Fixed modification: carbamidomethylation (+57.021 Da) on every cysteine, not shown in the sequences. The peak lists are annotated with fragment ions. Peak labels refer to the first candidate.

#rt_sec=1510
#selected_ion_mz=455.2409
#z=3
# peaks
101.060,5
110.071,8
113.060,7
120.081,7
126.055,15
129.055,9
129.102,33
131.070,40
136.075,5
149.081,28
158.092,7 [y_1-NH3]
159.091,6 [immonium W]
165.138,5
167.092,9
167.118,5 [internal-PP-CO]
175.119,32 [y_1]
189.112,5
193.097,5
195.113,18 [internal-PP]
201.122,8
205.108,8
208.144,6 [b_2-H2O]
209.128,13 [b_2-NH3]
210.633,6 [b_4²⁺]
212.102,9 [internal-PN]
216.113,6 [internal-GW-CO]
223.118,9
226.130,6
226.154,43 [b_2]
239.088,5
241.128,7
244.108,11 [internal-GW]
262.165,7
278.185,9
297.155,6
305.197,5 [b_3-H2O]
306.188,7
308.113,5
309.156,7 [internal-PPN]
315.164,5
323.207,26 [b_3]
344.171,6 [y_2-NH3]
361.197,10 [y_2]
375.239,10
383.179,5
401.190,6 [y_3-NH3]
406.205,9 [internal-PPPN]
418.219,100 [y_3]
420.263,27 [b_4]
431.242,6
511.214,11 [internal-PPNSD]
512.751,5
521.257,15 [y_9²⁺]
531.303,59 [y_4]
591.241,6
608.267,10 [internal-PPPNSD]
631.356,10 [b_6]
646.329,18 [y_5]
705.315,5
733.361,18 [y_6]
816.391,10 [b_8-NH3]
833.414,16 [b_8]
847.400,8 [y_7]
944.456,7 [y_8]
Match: KPPPPNSDIGWR
How sure: high
Modifications: none
Mass error: -2.6 ppm
Cleavages seen: 10 of 11
Neutral mass: 1362.701 Da

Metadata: Taxon: Homo sapiens. The sample: run type: fraction series; strain: MHCC97H; material: cells; health: hepatocellular carcinoma; method: Q Exactive, data-dependent LC-MS/MS. Fragmentation by HCD.